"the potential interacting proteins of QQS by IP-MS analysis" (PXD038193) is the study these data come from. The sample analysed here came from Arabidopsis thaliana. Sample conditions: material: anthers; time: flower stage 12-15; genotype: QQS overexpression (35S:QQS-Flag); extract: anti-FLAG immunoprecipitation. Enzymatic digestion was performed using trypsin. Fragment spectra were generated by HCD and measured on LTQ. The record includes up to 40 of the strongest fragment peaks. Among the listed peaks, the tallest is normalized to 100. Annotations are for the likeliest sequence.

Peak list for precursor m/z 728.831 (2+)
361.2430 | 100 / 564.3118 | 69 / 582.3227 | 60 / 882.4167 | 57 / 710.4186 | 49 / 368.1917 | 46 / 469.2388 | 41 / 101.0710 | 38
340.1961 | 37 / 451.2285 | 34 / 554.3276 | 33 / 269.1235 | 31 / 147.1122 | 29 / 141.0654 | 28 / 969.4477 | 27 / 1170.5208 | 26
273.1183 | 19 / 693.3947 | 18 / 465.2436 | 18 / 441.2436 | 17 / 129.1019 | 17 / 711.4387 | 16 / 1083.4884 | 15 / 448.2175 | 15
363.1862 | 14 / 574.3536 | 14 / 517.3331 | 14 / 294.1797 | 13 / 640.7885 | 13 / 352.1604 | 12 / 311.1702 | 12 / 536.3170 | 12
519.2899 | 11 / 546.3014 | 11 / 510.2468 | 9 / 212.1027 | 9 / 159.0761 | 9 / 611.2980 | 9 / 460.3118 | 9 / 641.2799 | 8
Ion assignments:
mz,ion
147.1122,y1 +K
363.1862,y3 +SE
611.2980,y5 +TF
882.4167,y8 +PSS
969.4477,y9 +S
1083.4884,y10 +N
1170.5208,y11 +S
159.0761,b2 +GT
129.1019,y1-H2O
640.7885,y12-H2O(2+)
641.2799,y12-NH3(2+)
141.0654,b2-H2O
269.1235,b3-H2O
101.0710,Imm-Q
Hits:
#1 GTQSNSPSSTFSEK (0.99)
Molecular formula: C59H93N17O26; Calculated mass: 1455.6478 Da; Matched intensity: 32%; Order not fixed by the main ion series: G1-T2, P7-S9, T10-F11, S12-E13